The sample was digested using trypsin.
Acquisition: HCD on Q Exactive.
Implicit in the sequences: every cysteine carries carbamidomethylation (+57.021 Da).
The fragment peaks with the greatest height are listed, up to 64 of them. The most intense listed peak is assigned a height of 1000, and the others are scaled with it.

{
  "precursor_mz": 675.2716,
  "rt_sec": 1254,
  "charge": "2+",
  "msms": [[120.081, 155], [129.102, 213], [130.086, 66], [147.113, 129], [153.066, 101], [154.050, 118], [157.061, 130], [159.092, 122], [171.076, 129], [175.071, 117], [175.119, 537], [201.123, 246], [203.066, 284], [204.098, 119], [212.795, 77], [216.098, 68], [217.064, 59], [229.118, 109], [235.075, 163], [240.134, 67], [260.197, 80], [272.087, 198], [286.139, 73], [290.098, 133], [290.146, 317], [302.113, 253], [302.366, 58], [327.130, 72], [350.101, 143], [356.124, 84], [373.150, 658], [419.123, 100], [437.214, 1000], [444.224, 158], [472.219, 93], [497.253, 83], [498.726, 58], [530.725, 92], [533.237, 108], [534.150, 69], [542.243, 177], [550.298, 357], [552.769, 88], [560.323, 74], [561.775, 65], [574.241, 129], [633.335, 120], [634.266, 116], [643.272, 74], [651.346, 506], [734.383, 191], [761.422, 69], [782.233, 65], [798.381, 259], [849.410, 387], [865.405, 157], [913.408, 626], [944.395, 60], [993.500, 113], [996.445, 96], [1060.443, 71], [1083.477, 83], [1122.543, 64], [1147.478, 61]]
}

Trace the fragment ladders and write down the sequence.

The precursor sits at m/z 675.2716 with charge 2+, so the neutral mass is 1348.529 Da.

The y series goes from the C-terminus, and its starting value is water plus a proton (19.018):
y1 175.119: +156.101 = R
y2 290.146: +115.027 = D
y3 437.214: +147.068 = F
y4 550.298: +113.084 = L/I
y5 651.346: +101.048 = T
y6 798.381: +147.035 = M(+15.99)
y7 913.408: +115.027 = D
y8 1060.443: +147.035 = M(+15.99)
y9 1147.478: +87.035 = S
From the last y ion to the whole peptide (MH+): 202.06 = a gap consistent with A + M, or D + S

Take a proton (1.007) as the start and read the b series from the N-terminus:
b2 203.066: +202.059 = a gap consistent with A + M, or D + S
b3 290.098: +87.032 = S

These steps get as far as (202.059 Da)SM[Oxidation]DM[Oxidation]TLFDR, leaving the gaps open. Each L may be isoleucine.

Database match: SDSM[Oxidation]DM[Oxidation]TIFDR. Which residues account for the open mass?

202.059 Da is SD, whose residues add up to 202.059.
Peptide mass: 1348.528 Da (calculated).

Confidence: 99%
Ions assigned:
120.081  imm. F
175.071  a2
175.119  y1
203.066  b2
217.064  int(SM[Oxidation]-18)
235.075  int(SM[Oxidation])
272.087  b3-18
290.098  b3
290.146  y2
350.101  int(DSM[Oxidation])
419.123  b4-18
437.214  y3
498.726  y8-64^2
530.725  y8^2
534.150  b5-18
542.243  y9-64^2
550.298  y4
574.241  y9^2
633.335  y5-18
643.272  precursor-64^2
651.346  y5
734.383  y6-64
782.233  b7-18
798.381  y6
849.410  y7-64
913.408  y7
996.445  y8-64
1060.443  y8
1083.477  y9-64
1147.478  y9
Apparently also in the isolation window: DLEKDDNNFLK/2 at m/z 675.83, with y1 147.113, b2 229.118, y2 260.197, y7 865.405, b8 944.395, y8 993.500, y9 1122.543